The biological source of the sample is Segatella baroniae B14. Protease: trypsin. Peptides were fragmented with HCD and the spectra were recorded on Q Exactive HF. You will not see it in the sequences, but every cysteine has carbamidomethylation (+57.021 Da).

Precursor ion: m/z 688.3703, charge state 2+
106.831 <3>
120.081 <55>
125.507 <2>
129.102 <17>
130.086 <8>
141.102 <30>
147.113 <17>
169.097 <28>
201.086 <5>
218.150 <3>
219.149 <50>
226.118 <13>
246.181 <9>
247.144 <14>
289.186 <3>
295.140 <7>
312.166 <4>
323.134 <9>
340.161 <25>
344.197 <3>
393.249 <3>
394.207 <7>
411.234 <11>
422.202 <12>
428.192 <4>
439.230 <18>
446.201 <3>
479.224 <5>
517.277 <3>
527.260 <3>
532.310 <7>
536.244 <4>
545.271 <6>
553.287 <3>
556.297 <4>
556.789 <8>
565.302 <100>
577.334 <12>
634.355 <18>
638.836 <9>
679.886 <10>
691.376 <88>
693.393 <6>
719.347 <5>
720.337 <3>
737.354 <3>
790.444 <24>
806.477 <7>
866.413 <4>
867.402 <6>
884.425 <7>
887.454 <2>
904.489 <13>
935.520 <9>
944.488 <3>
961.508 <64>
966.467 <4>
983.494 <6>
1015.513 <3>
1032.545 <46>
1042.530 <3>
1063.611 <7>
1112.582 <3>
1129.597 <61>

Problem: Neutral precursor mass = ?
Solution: 1374.726 Da, obtained as 2 × (m/z − 1.00728).

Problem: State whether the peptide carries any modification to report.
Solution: No modifications to list.

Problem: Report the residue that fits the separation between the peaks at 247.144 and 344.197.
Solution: The step is 97.053; proline (P) has residue mass 97.053 and matches it.

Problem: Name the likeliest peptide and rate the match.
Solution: {"VFPAGNVGGPSFVK": "99%"}

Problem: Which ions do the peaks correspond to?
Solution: 565.302: y12++, 691.376: y7, 961.508: y10, 1129.597: y12, 120.081: imm F, 219.149: a2, 1032.545: y11, 141.102: int PA-CO, 169.097: int PA, 340.161: int PAGN, 790.444: y8, 439.230: int PAGNV, 634.355: y6, 129.102: y1-H2O, 147.113: y1, 247.144: b2, 226.118: int PAG, 904.489: y9, 577.334: y5, 246.181: y2, 638.836: y13++, 130.086: y1-NH3, 556.789: y12-NH3++, 983.494: b11, 966.467: b11-NH3, 556.297: y12-H2O++, 393.249: y3, 944.488: y10-NH3, 344.197: b3, 1015.513: y11-NH3, 887.454: y9-NH3

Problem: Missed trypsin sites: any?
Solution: No missed sites.